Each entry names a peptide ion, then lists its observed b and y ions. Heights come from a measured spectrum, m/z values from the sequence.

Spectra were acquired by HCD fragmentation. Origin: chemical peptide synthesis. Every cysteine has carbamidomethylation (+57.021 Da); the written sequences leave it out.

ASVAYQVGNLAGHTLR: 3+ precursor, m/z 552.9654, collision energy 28
159.076 15 b2
258.145 21 b3
329.182 16 b4
469.762 27 y9^2
519.296 29 y10^2
526.310 5 y4
583.325 55 y11^2
583.331 55 y5
620.304 4 b6
654.368 19 y6
664.857 82 y12^2
700.376 100 y13^2
719.372 6 b7
749.910 23 y14^2
767.452 6 y7
793.426 9 y15^2
881.495 5 y8
938.517 23 y9
1037.585 11 y10

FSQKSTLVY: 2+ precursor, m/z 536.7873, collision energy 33
182.081 100 y1
235.108 7 b2
281.150 32 y2
363.166 4 b3
396.716 3 b7^2
491.261 8 b4
578.293 5 b5
679.341 21 b6
710.408 6 y6
792.425 72 b7
838.467 6 y7
891.493 17 b8
925.499 5 y8

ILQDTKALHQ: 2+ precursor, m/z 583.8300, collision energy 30
147.076 77 y1
227.175 51 b2
284.135 42 y2
355.234 15 b3
397.219 9 y3
406.717 4 y7^2
468.257 20 y4
470.261 6 b4
470.746 82 y8^2
510.795 20 b9^2
527.288 100 y9^2
596.352 12 y5
697.399 31 y6
770.441 12 b7
812.426 62 y7
883.525 19 b8
940.485 75 y8
1020.584 23 b9
1053.569 11 y9

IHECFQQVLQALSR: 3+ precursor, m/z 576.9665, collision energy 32
175.119 8 y1
188.121 1 y3^2
251.150 9 b2
262.151 10 y2
270.615 1 b4^2
287.669 1 y5^2
344.150 4 b5^2
344.211 4 y6^2
375.235 15 y3
380.193 8 b3
408.179 24 b6^2
446.272 42 y4
472.208 18 b7^2
521.742 5 b8^2
540.224 21 b4
574.331 77 y5
687.292 25 b5
687.415 100 y6
786.483 33 y7
815.350 27 b6
914.542 16 y8
943.409 46 b7
1042.477 18 b8
1155.562 2 b9

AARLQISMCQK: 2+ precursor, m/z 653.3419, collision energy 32
147.113 100 y1
275.171 32 y2
435.202 48 y3
540.325 16 b5
580.289 12 b10^2
740.441 20 b7
871.482 77 b8
1031.512 50 b9
1159.571 42 b10

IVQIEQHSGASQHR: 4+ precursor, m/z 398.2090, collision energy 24
156.593 1 y2^2
175.119 13 y1
213.160 33 b2
264.138 9 y4^2
293.811 2 y8^3
299.656 2 y5^2
312.178 15 y2
328.167 6 y6^2
336.497 2 y9^3
341.218 9 b3
371.683 19 y7^2
379.511 7 y10^3
417.206 24 y11^3
440.213 30 y8^2
440.236 6 y3
459.892 12 y12^3
492.915 12 y13^3
504.242 16 y9^2
527.268 21 y4
568.763 60 y10^2
598.306 8 y5
625.305 100 y11^2
655.327 27 y6
689.335 17 y12^2
742.359 30 y7
879.418 6 y8

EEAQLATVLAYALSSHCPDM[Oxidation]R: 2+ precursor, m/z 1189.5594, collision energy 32
259.092 15 b2
322.154 100 y2
458.188 19 b4
534.234 63 y4
571.272 29 b5
642.309 25 b6
842.425 25 b8
918.356 22 y7
955.509 23 b9
1005.388 33 y8
1118.472 28 y9
1352.572 84 y11
1423.609 88 y12
1536.693 65 y13
1635.762 21 y14

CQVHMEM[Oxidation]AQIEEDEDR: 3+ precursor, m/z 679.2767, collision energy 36
175.119 58 y1
289.096 21 b2
290.146 27 y2
388.165 7 b3
393.157 30 b6^2
419.188 41 y3
466.675 81 b7^2
502.193 20 b8^2
525.224 33 b4
534.215 41 y4
656.264 11 b5
663.258 57 y5
785.307 38 b6
792.301 100 y6
905.385 68 y7
932.342 26 b7
1003.379 21 b8
1104.480 7 y9
1131.438 17 b9

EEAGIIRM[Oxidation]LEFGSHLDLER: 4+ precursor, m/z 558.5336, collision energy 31
175.119 17 y1
259.092 9 b2
391.711 19 y6^2
417.246 13 y3
435.227 6 y7^2
463.738 6 y8^2
488.238 3 y12^3
532.273 22 y4
537.272 47 y9^2
540.272 31 y13^3
577.966 100 y14^3
601.794 9 y10^2
615.661 19 y15^3
634.668 62 y16^3
645.357 28 y5
653.329 8 b11^2
658.336 62 y11^2
658.347 62 y17^3
701.362 8 y18^3
782.416 7 y6
866.446 3 y14^2
926.469 7 y8

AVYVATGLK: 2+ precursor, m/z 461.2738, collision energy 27
147.113 2 y1
171.113 32 b2
260.197 1 y2
294.689 1 y6^2
317.218 4 y3
334.176 10 b3
376.221 12 y7^2
418.266 8 y4
425.755 1 y8^2
433.245 1 b4
489.303 40 y5
504.282 1 b5
588.372 30 y6
605.329 2 b6
662.351 1 b7
751.435 100 y7
850.503 2 y8

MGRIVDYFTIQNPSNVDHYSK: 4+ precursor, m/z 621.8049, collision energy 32
147.113 26 y1
173.089 7 b3^2
199.108 10 y3^2
234.145 23 y2
336.679 4 b6^2
345.170 5 b3
397.208 16 y3
418.210 8 b7^2
458.254 4 b4
475.222 6 y8^2
491.744 4 b8^2
523.749 47 y9^2
534.267 29 y4
542.268 10 b9^2
557.323 9 b5
580.770 20 y10^2
644.799 12 y11^2
649.294 20 y5
672.350 100 b6
701.341 18 y12^2
748.362 17 y6
751.865 21 y13^2
768.387 7 b13^2
835.413 83 b7
862.405 28 y7
949.437 17 y8
982.482 29 b8
1046.490 64 y9
1083.529 19 b9
1160.533 30 y10
1196.613 4 b10
1288.592 7 y11

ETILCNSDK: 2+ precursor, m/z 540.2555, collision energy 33
147.113 17 y1
231.098 16 b2
262.140 7 y2
312.126 2 y5^2
344.182 4 b3
349.172 17 y3
368.668 12 y6^2
425.210 4 y7^2
463.215 30 y4
623.245 100 y5
736.329 100 y6
849.413 34 y7
950.461 6 y8

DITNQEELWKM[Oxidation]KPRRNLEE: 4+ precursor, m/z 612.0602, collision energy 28
148.060 5 y1
229.118 20 b2
330.166 2 b3
594.811 6 y9^2
625.324 4 y14^3
658.859 2 y10^2
668.011 8 y15^3
706.025 16 y16^3
739.708 100 y17^3
751.898 3 y11^2
808.440 3 y12^2
872.962 4 y13^2
937.483 6 y14^2
1001.512 4 y15^2